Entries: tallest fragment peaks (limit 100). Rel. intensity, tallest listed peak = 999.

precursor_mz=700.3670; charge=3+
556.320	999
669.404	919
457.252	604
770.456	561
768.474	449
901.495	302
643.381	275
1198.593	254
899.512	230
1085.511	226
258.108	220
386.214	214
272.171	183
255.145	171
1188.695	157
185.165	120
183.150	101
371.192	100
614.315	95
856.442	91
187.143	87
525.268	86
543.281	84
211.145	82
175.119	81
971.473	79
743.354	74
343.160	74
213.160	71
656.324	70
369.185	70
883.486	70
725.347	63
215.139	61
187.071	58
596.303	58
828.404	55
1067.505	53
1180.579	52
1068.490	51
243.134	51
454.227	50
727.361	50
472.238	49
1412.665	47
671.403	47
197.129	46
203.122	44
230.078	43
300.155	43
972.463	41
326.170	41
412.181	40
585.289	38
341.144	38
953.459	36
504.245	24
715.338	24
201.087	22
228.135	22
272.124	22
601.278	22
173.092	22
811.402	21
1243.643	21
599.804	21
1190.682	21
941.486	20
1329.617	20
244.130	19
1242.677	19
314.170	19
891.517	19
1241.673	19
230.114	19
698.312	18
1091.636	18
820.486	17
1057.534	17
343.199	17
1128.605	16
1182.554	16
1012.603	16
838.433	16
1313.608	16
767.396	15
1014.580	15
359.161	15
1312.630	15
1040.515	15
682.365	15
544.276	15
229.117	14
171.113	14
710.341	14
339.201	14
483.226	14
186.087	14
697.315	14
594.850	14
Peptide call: AGE(me)LSAAEIDNLMTIVANPR (30%)
Observed mass: 2098.079 Da
Assigned peaks: 175.12 y1, 272.17 y2, 386.21 y3, 457.25 y4, 556.32 y5, 669.40 y6, 770.46 y7, 901.50 y8, 1014.58 y9, 1128.61 y10, 1243.64 y11, 272.12 b3, 472.24 b5, 543.28 b6, 614.32 b7, 743.35 b8, 856.44 b9, 971.47 b10, 1085.51 b11, 1198.59 b12, 1329.62 b13, 255.15 y2-NH3, 369.19 y3-NH3, 883.49 y8-H2O, 454.23 b5-H2O, 525.27 b6-H2O, 596.30 b7-H2O, 725.35 b8-H2O, 838.43 b9-H2O, 953.46 b10-H2O, 1067.51 b11-H2O, 1068.49 b11-NH3, 1180.58 b12-H2O, 1412.67 b14-H2O, 244.13 a3, 171.11 VA internal, 173.09 GE(me)-CO internal, 185.17 IV-CO internal, 186.09 AN internal, 187.14 TI-CO internal, 197.13 TI-H2O internal, 201.09 GE(me) internal, 213.16 IV internal, 215.14 TI internal, 228.14 NL internal, 229.12 ID internal, 230.08 DN internal, 230.11 SAA internal, 243.13 EI internal, 314.17 GE(me)L internal, 343.16 IDN internal, 343.20 LSAA internal

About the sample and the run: Proteins were proteolysed with trypsin. The measurements were made on Q Exactive HF.